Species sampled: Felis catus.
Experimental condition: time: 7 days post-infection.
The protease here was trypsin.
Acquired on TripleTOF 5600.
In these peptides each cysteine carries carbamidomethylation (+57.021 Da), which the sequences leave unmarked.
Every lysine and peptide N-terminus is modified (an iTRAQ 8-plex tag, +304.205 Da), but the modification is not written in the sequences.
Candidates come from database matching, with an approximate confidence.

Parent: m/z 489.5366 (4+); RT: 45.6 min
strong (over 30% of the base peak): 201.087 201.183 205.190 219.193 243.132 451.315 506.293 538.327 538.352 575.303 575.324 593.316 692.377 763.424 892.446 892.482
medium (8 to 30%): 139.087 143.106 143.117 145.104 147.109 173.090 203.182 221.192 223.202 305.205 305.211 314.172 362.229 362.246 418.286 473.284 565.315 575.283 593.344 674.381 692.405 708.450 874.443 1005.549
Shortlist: {"GSGSVAELLEAVSK": "confident, 99%"}
Elemental formula: C71[13C]14H147N21[15N]2O28
Theoretical neutral mass: 1954.1196 Da
Precursor mass error: -1.2 ppm
Matched intensity: 57%
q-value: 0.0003
Source protein: Ring finger protein 213 (RNF213, A0ABI7Z923)
Precursor neutral mass: 1954.117 Da
Assigned peaks:
173.090  AE-CO internal
201.087  AE internal
243.132  EL internal
305.211  whole tag
314.172  AEL internal
362.229  b(1)
451.315  y(1)
506.293  b(3)
538.352  y(2)
575.303  b(4)-H2O
593.316  b(4)
674.381  b(5)-H2O
692.377  b(5)
708.450  y(4)
763.424  b(6)
874.443  b(7)-H2O
892.482  b(7)
1005.549  b(8)